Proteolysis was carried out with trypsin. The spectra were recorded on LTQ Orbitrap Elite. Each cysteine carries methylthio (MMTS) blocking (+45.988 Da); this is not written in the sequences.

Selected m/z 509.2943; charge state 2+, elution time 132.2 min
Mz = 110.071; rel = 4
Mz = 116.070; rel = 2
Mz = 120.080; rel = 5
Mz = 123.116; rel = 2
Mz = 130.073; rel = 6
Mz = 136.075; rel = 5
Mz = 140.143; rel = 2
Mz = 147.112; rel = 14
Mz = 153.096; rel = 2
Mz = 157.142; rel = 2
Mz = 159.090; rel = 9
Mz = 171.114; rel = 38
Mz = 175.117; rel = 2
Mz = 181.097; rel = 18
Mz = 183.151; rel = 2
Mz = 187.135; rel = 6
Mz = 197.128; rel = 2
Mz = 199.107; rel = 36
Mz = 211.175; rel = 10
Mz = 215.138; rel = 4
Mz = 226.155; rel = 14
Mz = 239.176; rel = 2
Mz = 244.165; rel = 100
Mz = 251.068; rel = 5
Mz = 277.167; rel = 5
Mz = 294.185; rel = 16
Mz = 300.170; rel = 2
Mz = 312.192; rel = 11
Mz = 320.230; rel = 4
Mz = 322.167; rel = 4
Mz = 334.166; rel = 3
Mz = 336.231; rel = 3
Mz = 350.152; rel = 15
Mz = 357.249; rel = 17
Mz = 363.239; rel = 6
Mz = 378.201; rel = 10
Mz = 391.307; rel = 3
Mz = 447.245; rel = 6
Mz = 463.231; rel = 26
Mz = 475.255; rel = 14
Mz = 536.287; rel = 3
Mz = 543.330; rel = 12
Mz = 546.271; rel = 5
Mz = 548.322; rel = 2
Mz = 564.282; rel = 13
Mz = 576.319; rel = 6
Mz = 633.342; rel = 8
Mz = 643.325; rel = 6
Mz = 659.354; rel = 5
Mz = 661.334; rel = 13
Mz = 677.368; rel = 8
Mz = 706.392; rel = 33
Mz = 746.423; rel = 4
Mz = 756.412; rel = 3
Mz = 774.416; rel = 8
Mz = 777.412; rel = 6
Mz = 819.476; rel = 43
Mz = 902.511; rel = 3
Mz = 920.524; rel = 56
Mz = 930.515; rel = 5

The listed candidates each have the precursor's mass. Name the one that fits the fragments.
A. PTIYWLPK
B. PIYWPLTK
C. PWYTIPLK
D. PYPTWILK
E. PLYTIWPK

The answer is A. b and y ions matched: 12 for A, 2 for B, 4 for C, 2 for D and 6 for E.

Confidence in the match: very high, 99%
Annotated peaks: 136.075 [Imm-Y], 147.112 [y1], 159.090 [Imm-W], 171.114 [a2], 181.097 [b2-H2O], 197.128 [int(TI-H2O)], 199.107 [b2], 215.138 [int(TI)], 226.155 [y2-H2O], 244.165 [y2], 294.185 [b3-H2O], 300.170 [int(WL)], 312.192 [b3], 350.152 [int(YW)], 357.249 [y3], 378.201 [int(TIY)], 463.231 [int(IYW)], 475.255 [b4], 543.330 [y4], 564.282 [int(TIYW)], 576.319 [int(IYWL)], 633.342 [a5], 643.325 [b5-H2O], 661.334 [b5], 706.392 [y5], 746.423 [a6], 756.412 [b6-H2O], 774.416 [b6], 819.476 [y6], 902.511 [y7-H2O], 920.524 [y7]